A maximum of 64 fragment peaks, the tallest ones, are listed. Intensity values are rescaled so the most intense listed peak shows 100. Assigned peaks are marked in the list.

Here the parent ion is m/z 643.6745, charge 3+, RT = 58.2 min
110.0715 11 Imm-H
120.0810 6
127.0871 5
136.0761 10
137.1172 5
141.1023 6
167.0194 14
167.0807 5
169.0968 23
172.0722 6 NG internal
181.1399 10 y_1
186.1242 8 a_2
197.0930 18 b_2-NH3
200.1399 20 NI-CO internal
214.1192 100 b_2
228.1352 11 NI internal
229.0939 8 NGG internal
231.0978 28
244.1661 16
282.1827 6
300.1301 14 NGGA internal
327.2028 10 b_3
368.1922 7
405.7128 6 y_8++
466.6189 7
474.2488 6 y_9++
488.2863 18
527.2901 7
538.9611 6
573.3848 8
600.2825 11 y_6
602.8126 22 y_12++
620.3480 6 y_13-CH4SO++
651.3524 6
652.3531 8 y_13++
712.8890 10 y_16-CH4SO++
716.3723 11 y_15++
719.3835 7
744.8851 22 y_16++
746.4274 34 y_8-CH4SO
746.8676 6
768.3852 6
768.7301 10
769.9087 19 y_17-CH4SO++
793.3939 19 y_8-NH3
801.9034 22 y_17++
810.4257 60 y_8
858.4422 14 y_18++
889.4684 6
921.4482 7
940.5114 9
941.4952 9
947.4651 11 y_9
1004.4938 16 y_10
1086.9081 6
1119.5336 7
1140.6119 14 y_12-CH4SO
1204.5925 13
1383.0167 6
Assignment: VNINGGAVSLGHPIGM[+15.9949]SGAR[+6.0201]
Match confidence: 99%
Could also be: n/a
Molecular formula: C74[13C]6H135N27O26S | Calculated monoisotopic mass: 1927.9994 Da | Mass error: +1.2 ppm | Explained intensity: 66% | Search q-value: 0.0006 | Source protein: Acetyl-CoA acetyltransferase, mitochondrial (ACAT1, P24752) | Neutral mass: 1928.002 Da

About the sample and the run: Biological source: Homo sapiens. Recorded for this sample: strain: SNU-1; material: cells; health: stomach cancer; fraction: fraction 7. The digestion used trypsin. The spectra come from Q Exactive, and fragmentation was by HCD.